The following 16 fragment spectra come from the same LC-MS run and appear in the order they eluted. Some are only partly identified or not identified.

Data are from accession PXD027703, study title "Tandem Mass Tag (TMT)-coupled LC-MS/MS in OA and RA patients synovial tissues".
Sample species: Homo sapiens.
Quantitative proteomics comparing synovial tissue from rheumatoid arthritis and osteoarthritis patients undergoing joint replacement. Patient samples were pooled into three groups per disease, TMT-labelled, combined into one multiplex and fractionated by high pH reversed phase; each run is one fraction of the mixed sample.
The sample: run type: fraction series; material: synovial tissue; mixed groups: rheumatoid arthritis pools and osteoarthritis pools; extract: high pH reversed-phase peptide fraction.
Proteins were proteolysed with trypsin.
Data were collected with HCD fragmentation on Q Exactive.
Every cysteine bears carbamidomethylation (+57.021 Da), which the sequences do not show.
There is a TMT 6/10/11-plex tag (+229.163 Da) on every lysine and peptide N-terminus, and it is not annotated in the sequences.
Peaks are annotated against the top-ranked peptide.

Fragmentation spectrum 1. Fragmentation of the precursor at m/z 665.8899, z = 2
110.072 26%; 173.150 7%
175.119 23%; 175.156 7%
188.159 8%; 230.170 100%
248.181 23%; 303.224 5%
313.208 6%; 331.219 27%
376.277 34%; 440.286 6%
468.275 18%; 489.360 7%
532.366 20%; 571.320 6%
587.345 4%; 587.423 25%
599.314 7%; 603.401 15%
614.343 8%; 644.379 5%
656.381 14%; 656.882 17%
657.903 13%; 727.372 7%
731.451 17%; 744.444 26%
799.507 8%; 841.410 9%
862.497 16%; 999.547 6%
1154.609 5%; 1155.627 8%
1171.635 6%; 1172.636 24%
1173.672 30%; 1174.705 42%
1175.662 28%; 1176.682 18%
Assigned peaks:
376.28	y1 +K
489.36	y2 +I
603.40	y3 +N
731.45	y4 +Q
862.50	y5 +M
999.55	y6 +H
331.22	b1 +T
468.28	b2 +H
599.31	b3 +M
727.37	b4 +Q
841.41	b5 +N
303.22	a1
440.29	a2
571.32	a3
656.38	p-H2O^2
656.88	p-NH3^2
110.07	H immonium
230.17	intact tag
Top candidate: THMQNIK via the M+1 peak
Reliability: 0.99

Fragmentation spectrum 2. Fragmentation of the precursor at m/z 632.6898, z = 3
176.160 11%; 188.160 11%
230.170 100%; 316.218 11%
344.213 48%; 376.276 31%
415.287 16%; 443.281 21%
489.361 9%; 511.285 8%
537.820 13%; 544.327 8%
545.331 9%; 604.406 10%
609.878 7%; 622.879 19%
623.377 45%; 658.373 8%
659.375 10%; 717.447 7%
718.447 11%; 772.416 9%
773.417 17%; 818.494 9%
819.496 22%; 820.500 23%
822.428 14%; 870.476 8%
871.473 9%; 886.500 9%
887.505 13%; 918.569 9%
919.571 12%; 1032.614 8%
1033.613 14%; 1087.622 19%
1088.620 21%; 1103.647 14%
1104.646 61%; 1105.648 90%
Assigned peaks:
537.82	y7^2
511.29	b3 +HGS
822.43	b6 +PVD
230.17	intact tag
Top candidate: HGSPVDICTAKPR
Reliability: 0.40

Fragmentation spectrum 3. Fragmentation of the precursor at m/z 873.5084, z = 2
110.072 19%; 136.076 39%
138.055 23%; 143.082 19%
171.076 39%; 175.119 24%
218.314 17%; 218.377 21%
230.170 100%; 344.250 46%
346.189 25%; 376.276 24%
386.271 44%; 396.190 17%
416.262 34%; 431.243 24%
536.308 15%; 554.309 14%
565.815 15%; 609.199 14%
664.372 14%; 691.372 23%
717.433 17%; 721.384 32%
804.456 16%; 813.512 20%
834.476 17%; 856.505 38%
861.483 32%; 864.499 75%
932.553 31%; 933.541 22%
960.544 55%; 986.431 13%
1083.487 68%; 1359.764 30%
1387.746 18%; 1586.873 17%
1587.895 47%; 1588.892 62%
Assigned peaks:
376.28	y1 +K
536.31	y2 +C
664.37	y3 +Q
721.38	y4 +G
834.48	y5 +I
933.54	y6 +V
1359.76	y10
386.27	b1 +R
864.50	p-NH3^2
230.17	intact tag
Top candidate: RPSEIVIGQCK via the M+1 peak
Reliability: 0.99

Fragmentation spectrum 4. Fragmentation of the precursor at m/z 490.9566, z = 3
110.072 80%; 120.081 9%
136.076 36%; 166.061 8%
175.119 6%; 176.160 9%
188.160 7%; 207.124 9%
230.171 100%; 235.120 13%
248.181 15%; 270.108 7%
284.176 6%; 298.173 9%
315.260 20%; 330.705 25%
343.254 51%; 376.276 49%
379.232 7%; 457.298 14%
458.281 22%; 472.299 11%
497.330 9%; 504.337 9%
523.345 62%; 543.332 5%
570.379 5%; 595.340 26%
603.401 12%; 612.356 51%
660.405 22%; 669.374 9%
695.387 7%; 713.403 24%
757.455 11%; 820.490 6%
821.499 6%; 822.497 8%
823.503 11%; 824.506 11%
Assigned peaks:
376.28	y1 +K
523.35	y2 +F
660.41	y3 +H
330.71	y3^2
757.46	y4 +P
379.23	y4^2
343.25	b1 +L
497.33	b3 +PG
612.36	b4 +D
713.40	b5 +T
695.39	b5-H2O
315.26	a1
207.12	PH-CO internal
235.12	PH internal
270.11	PGD internal
110.07	H immonium
120.08	F immonium
230.17	intact tag
Top candidate: LPGDTPHFK via the M+1 peak
Reliability: 0.99

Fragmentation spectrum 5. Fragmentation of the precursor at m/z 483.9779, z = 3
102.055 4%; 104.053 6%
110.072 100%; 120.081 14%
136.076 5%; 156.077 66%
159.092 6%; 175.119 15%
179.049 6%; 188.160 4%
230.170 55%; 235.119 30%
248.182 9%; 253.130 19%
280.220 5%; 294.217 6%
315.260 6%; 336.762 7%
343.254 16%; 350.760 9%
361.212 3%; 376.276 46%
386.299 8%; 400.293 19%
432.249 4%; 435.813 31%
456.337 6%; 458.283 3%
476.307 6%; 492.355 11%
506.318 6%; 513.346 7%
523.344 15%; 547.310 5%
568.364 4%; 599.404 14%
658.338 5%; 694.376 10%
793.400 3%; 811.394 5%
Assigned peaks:
156.08	y1 +H
253.13	y2 +P
432.25	y8^2
294.22	b1^2 +K
350.76	b2^2 +L
400.29	b3^2 +V
435.81	b4^2 +A
492.36	b5^2 +I
599.40	b7^2 +VD
235.12	y2-H2O
110.07	H immonium
230.17	intact tag
Top candidate: KLVAIVDPH
Reliability: 0.99

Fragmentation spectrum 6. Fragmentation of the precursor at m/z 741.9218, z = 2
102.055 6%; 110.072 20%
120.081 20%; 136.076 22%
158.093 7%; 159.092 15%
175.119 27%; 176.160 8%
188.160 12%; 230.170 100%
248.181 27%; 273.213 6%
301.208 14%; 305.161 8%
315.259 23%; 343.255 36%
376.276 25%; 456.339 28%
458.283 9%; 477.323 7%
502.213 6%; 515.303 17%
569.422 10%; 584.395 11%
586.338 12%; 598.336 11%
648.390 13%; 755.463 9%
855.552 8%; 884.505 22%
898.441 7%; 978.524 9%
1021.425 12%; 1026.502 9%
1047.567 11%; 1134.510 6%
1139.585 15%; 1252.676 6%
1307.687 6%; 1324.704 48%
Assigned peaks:
175.12	y1 +R
598.34	y4 +YIF
898.44	y7 +GNE
1026.50	y8 +Q
1139.59	y9 +I
343.26	b1 +L
456.34	b2 +I
584.40	b3 +Q
755.46	b5 +GN
884.51	b6 +E
1047.57	b7 +Y
158.09	y1-NH3
305.16	y2-NH3
315.26	a1
102.06	E immonium
120.08	F immonium
136.08	Y immonium
230.17	intact tag
Top candidate: LIQGNEYIFR via the M+1 peak
Reliability: 0.99

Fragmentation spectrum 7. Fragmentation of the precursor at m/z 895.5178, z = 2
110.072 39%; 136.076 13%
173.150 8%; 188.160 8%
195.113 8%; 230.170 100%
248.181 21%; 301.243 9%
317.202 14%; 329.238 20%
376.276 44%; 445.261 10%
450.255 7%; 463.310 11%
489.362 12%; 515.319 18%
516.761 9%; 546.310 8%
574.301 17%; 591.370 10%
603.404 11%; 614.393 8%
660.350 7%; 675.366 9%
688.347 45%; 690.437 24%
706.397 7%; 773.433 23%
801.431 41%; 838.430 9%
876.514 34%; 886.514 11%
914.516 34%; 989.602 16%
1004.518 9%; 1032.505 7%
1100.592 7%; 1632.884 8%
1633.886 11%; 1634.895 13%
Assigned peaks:
376.28	y1 +K
489.36	y2 +L
603.40	y3 +N
690.44	y4 +S
876.51	y5 +W
989.60	y6 +I
317.20	b1 +S
445.26	b2 +Q
574.30	b3 +E
688.35	b4 +N
801.43	b5 +I
914.52	b6 +I
1100.59	b7 +W
546.31	a3
660.35	a4
773.43	a5
886.51	p-H2O^2
230.17	intact tag
Top candidate: SQENIIWSNLK
Reliability: 0.99

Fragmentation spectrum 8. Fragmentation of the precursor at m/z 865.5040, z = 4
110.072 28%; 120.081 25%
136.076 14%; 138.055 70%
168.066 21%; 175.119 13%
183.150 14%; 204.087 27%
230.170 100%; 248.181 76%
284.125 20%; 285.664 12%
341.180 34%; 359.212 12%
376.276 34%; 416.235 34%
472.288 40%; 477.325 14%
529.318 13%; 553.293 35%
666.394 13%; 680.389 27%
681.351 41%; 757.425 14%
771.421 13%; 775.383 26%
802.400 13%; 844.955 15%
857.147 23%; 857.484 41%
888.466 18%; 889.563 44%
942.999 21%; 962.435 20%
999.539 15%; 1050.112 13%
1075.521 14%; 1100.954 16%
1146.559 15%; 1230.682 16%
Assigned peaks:
376.28	y1 +K
477.33	y2 +T
889.56	y6
1230.68	y9 +PEN(deam)
1050.11	y15^2
359.21	b1 +E
529.32	b3 +AV
775.38	b5 +MD
888.47	b6 +I
680.39	b8^2 +NK
757.43	b10^2 +PG
857.15	b17^3
120.08	F immonium
230.17	intact tag
857.48	b17^3 13C
Top candidate: EAVMDINKPGPLFKPEN(deam)GLLETK via the M+1 peak
Reliability: 0.90

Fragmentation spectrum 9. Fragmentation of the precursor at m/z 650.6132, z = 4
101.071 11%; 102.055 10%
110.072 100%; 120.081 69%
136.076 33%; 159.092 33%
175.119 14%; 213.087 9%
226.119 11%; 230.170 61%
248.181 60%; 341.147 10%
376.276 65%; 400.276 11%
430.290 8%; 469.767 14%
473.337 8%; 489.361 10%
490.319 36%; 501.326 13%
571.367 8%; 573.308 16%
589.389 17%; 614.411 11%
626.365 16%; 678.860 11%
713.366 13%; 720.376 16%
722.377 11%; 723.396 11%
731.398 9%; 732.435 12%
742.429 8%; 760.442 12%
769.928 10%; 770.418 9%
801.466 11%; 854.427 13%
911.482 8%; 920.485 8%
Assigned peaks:
376.28	y1 +K
490.32	y2 +N
589.39	y3 +V
801.47	b6
469.77	b7^2 +H
678.86	b11^2
722.38	b12^2 +S
713.37	b12-H2O^2
213.09	PD internal
341.15	PDQ internal
101.07	Q immonium
110.07	H immonium
120.08	F immonium
230.17	intact tag
Top candidate: NLSLSGHVGFDSLPDQLVNK via the M+1 peak
Reliability: 0.90

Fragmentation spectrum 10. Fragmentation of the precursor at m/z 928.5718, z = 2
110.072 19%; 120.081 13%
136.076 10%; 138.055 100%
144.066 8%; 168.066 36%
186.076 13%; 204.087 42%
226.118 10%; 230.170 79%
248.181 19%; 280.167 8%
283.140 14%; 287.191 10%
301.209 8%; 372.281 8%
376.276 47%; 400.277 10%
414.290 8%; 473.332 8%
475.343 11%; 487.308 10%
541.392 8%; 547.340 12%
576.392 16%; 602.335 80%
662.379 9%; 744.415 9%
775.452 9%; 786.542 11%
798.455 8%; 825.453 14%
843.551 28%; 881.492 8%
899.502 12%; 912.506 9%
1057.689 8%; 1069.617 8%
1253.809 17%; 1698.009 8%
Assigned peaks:
376.28	y1 +K
475.34	y2 +V
576.39	y3 +T
843.55	y6 +GPI
1057.69	y8 +TI
1253.81	y10 +PV
287.19	b1 +G
400.28	b2 +L
487.31	b3 +S
602.34	b4 +D
798.46	b6 +PV
899.50	b7 +T
1069.62	b9 +IG
881.49	b7-H2O
372.28	a2
230.17	intact tag
Top candidate: GLSDPVTIGPITVK via the M+1 peak
Reliability: 0.99

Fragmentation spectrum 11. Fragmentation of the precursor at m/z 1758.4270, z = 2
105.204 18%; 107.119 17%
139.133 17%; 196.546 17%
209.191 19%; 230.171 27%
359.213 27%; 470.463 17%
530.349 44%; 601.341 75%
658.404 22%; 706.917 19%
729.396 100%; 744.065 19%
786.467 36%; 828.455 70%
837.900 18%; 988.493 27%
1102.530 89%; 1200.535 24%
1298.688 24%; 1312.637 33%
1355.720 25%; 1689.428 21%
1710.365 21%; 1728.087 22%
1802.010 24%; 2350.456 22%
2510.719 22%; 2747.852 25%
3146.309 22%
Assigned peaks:
530.35	y3 +GPK
658.40	y4 +Q
786.47	y6 +GA
1298.69	y12
1355.72	y13 +G
359.21	b1 +E
601.34	b3 +LE
729.40	b4 +Q
828.46	b5 +V
988.49	b6 +C
1102.53	b7 +N
230.17	intact tag
Top candidate: ELEQVCNPIISGLYQGAGGPGPGGFGAQGPK via the M+2 peak
Reliability: 0.90

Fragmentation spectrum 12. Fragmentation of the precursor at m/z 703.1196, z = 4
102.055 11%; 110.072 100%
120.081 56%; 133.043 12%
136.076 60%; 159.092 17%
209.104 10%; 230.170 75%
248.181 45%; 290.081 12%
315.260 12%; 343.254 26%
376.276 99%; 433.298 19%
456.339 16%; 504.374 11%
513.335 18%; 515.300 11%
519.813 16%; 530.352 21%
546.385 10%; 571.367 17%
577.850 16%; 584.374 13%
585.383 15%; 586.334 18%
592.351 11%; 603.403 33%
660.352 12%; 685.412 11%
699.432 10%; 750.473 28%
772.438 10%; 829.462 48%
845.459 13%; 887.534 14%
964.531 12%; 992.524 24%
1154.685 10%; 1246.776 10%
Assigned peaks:
376.28	y1 +K
433.30	y2 +G
546.39	y3 +L
603.40	y4 +G
750.47	y5 +F
887.53	y6 +H
1154.69	y9 +PVA
577.85	y9^2
343.25	b1 +I
456.34	b2 +I
571.37	b3 +D
685.41	b5 +GG
772.44	b6 +S
829.46	b7 +G
992.52	b8 +Y
315.26	a1
964.53	a8
209.10	AH internal
290.08	CE internal
102.06	E immonium
110.07	H immonium
120.08	F immonium
133.04	C(cam) immonium
136.08	Y immonium
230.17	intact tag
Top candidate: IIDGGSGYLCEMEPVAHFGLGK via the M+1 peak
Reliability: 0.99

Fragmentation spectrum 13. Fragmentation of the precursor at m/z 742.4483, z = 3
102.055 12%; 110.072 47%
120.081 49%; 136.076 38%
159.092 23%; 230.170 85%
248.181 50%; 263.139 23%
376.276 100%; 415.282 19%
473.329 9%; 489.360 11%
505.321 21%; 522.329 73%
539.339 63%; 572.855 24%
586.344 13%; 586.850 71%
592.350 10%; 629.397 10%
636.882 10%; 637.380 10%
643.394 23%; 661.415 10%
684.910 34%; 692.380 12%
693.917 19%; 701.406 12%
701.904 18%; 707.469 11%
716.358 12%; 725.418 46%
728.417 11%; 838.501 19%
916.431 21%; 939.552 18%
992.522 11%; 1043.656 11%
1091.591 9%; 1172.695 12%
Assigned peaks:
376.28	y1 +K
539.34	y2 +Y
725.42	y3 +W
838.50	y4 +L
939.55	y5 +T
415.28	b3^2 +KLE
1043.66	b5 +VD
522.33	b5^2
1172.70	b6 +E
586.85	b6^2
643.39	b7^2 +I
693.92	b8^2 +T
684.91	b8-H2O^2
102.06	E immonium
136.08	Y immonium
159.09	W immonium
230.17	intact tag
Top candidate: KLEVDEITLWYK via the M+1 peak
Reliability: 0.99

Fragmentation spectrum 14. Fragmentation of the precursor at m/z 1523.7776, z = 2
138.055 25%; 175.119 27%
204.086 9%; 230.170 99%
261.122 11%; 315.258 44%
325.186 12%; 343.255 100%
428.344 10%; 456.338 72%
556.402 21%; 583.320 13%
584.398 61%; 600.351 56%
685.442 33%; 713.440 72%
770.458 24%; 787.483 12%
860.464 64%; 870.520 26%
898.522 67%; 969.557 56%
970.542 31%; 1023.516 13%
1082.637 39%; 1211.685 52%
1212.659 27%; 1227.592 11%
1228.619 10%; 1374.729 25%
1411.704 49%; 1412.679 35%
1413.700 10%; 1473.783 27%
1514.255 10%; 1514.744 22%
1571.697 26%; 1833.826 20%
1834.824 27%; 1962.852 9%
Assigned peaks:
175.12	y1 +R
600.35	y5
860.46	y7 +PY
1023.52	y8 +Y
1411.70	y12
343.26	b1 +L
456.34	b2 +L
584.40	b3 +Q
713.44	b4 +E
770.46	b5 +G
898.52	b6 +Q
969.56	b7 +A
1082.64	b8 +L
1211.69	b9 +E
583.32	y5-NH3
315.26	a1
428.34	a2
556.40	a3
685.44	a4
870.52	a6
1514.26	p-NH3^2
261.12	YP internal
325.19	PVQ internal
230.17	intact tag
1514.74	p-NH3^2 13C
Top candidate: LLQEGQALEYVCPSGFYPYPVQTR via the M+2 peak
Reliability: 0.99

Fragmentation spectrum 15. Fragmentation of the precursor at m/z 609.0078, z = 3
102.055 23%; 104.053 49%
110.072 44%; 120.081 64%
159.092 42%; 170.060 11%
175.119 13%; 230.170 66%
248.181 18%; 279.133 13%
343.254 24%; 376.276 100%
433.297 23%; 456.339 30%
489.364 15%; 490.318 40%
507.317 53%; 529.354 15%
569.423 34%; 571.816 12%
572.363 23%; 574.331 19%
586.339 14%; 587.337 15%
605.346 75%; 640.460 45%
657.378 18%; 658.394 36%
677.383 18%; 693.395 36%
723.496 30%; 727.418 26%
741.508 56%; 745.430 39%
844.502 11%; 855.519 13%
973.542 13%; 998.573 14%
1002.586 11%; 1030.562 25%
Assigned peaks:
376.28	y1 +K
507.32	y2 +M
693.40	y3 +W
529.35	b3 +VSL
658.39	b4 +E
745.43	b5 +S
844.50	b6 +V
973.54	b7 +E
1030.56	b8 +G
727.42	b5-H2O
102.06	E immonium
104.05	M immonium
159.09	W immonium
230.17	intact tag
Top candidate: VSLESVEGVWMK via the M+3 peak
Reliability: 0.90

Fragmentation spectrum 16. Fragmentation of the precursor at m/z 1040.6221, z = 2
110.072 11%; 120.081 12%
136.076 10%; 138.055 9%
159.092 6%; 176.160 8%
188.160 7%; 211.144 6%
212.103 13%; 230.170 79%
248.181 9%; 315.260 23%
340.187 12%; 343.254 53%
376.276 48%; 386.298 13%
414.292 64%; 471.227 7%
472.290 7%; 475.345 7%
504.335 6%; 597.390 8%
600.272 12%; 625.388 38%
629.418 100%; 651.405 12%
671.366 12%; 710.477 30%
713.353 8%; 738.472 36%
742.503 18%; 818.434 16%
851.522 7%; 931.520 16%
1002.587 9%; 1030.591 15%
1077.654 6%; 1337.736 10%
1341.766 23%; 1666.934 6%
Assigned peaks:
376.28	y1 +K
475.35	y2 +V
629.42	y4 +PG
742.50	y5 +L
1002.59	y7 +ME
1341.77	y10 +PLE
343.25	b1 +L
414.29	b2 +A
625.39	b4 +PN
738.47	b5 +I
1077.65	b8 +PLE
1337.74	b10 +ME
315.26	a1
386.30	a2
597.39	a4
710.48	a5
211.14	IP internal
212.10	PN internal
340.19	PLE internal
471.23	PLEM internal
600.27	PLEME internal
713.35	PLEMEL internal
230.17	intact tag
Top candidate: LAPNIPLEMELPGVK via the M+1 peak
Reliability: 0.99